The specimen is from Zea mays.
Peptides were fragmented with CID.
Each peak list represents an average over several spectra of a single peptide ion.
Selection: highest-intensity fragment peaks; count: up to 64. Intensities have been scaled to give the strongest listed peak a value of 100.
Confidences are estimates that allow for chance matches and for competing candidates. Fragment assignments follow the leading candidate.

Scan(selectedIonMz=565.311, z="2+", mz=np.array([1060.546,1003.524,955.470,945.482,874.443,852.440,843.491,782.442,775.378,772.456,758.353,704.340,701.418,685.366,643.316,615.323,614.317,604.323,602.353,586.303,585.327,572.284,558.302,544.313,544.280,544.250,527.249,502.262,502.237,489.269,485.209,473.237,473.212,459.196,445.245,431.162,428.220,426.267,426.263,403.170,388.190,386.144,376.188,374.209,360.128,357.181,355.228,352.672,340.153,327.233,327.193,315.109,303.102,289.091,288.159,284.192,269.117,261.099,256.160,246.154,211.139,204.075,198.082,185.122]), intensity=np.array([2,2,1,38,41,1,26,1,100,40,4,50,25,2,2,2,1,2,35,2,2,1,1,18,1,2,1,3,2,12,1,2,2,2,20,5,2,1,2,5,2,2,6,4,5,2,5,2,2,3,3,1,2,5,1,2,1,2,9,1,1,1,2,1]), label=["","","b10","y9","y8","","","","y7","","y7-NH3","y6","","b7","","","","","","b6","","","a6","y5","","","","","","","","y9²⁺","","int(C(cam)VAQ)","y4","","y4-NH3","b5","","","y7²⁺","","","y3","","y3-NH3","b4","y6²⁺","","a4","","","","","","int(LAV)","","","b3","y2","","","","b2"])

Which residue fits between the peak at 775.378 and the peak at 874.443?
The gap equals 99.065 and corresponds to valine (V), which has a residue mass of 99.068.

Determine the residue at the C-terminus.
Arginine, R.

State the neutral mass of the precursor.
1128.607 Da, from (m/z − 1.00728) × 2.

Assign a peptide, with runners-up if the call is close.
1) ALAVAC(cam)VAQAR (0.99)

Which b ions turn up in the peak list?
b2, b3, b4, b5, b6, b7 and b10.

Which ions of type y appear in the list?
y2, y3, y4, y5, y6, y7, y8 and y9.

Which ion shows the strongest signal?
The peak at m/z 775.378 is the ion y7, which here means the last 7 residues (ACVAQAR), charge 1+.

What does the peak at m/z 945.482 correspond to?
Identity of m/z 945.482: y9 - the last 9 residues (AVACVAQAR), charge 1+.